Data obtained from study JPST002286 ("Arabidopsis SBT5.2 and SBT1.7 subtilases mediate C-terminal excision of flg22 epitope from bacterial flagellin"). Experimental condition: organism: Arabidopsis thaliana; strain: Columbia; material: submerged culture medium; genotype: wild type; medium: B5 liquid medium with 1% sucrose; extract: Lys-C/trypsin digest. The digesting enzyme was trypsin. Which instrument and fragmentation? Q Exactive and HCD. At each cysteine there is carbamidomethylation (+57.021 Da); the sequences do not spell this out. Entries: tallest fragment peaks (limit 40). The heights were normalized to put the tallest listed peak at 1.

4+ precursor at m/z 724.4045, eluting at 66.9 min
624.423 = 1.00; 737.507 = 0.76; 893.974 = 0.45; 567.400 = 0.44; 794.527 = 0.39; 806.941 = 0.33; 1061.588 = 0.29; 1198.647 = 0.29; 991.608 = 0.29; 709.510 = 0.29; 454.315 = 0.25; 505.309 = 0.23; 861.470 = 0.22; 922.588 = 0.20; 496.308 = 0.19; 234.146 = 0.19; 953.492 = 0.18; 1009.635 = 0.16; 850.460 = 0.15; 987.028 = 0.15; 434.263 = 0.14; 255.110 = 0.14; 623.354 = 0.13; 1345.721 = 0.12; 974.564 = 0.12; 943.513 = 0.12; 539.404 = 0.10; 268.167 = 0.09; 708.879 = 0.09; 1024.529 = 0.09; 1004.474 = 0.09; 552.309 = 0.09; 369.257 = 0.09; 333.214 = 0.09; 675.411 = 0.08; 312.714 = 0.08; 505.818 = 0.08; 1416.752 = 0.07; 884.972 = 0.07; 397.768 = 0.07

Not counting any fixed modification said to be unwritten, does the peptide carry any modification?
No, there is none to report.

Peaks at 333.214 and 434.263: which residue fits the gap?
Observed difference: 101.049. Matching residue: threonine (T). Residue mass: 101.048.

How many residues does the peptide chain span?
It contains 29 residues.

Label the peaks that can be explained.
b6 624.423, b7 737.507, y18++ 893.974, b5 567.400, b8 794.527, y16++ 806.941, y11 1061.588, y12 1198.647, b10-H2O 991.608, a7 709.510, b4 454.315, b10++ 505.309, y9 861.470, b9 922.588, b10-H2O++ 496.308, y2 234.146, y17++ 850.460, y20++ 987.028, y4 434.263, y13 1345.721, y10 974.564, y19++ 943.513, a5 539.404, int PVA 268.167, y14++ 708.879, b7++ 369.257, y3 333.214, y7 675.411, b6++ 312.714, y14 1416.752, y18-H2O++ 884.972, b8++ 397.768

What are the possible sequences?
RIALIGLGQSVSSPVAFHSLGEAVATVSK
Confidence: 99%
Runners-up: -

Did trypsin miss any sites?
Yes: after R1 (1 in all).

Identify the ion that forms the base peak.
m/z 624.423 is due to b6, that is, the first 6 residues (RIALIG), charge 1+.

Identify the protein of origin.
Leucine aminopeptidase 1 (LAP1, P30184, Arabidopsis thaliana), residues 96 to 124; the same sequence is also encoded elsewhere (other genes: 2).